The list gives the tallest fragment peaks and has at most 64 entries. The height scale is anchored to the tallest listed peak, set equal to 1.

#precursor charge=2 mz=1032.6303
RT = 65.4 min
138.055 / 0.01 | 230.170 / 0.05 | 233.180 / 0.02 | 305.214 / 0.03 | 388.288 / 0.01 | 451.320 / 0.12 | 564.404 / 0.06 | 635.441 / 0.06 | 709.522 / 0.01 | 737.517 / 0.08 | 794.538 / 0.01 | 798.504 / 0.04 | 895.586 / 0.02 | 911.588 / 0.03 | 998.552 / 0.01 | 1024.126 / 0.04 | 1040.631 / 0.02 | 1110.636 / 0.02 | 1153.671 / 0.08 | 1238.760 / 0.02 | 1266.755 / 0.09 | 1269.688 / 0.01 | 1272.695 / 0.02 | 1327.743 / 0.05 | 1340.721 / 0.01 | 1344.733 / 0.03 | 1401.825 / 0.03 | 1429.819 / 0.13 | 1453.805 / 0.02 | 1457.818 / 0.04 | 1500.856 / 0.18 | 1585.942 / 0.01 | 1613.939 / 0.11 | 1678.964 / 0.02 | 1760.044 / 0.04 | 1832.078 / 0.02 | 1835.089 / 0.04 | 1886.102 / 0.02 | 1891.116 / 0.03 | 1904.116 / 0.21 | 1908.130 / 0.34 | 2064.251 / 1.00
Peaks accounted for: parent+ = 2064.25, b8+ = 1500.86, b7+ = 1429.82, y1+ = 451.32, b9+ = 1613.94, b6+ = 1266.76, b5+ = 1153.67, b1+ = 737.52, y3+ = 635.44, y2+ = 564.40, y9+ = 1327.74, y4+ = 798.50, y5+ = 911.59, cleaved tag = 305.21, a7+ = 1401.83, y6+ = 1040.63, a6+ = 1238.76, b3+ = 895.59, b2+ = 794.54, a1+ = 709.52, a9+ = 1585.94
Proposed peptide: [+304.2071]-K[+304.2071]GTEELYAIK[+304.2071]
Reliability: almost certain, 99%
PTMs: a TMTpro tag on the N-terminus, a TMTpro tag on K1 and a TMTpro tag on K10
Chemical formula: C76[13C]21H161N15[15N]6O26
Error: +0.6 ppm
Organism: Rattus norvegicus
Residues whose order the peaks leave open: none

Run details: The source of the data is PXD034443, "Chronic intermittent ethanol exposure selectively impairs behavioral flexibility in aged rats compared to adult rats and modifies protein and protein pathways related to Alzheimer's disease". Sample species: Rattus norvegicus. Conditions of this sample: material: hippocampus; time: young adult (8 weeks old at start); tmt mix: ethanol gavage and water gavage rats; fraction: 9. Cleavage enzyme: trypsin. Instrument: Q Exactive HF.